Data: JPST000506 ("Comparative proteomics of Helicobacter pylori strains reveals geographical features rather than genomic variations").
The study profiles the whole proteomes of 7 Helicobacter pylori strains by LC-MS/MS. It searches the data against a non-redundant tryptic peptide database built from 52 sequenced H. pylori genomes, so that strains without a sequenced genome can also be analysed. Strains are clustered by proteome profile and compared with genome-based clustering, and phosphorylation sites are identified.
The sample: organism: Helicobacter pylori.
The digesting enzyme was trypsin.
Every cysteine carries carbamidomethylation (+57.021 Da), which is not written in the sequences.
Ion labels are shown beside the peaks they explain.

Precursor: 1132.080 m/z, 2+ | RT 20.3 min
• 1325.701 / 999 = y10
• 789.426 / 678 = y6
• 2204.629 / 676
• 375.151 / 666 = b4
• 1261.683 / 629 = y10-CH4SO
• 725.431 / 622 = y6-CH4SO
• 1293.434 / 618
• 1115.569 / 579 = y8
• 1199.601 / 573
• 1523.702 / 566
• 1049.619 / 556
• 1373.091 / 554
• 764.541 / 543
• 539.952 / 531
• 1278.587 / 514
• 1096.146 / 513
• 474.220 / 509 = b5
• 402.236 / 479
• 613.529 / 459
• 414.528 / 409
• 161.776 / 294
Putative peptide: SDTAVIGFFPIYYPWM[Oxidation]IVK (90%)
Modifications: oxidation on M16; Monoisotopic mass: 2262.1435 Da; Matched intensity: 39%; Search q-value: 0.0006; Neutral mass: 2262.145 Da; Order not fixed by the main ion series: S1-A4, I6-F9, P10-I11, P14-K19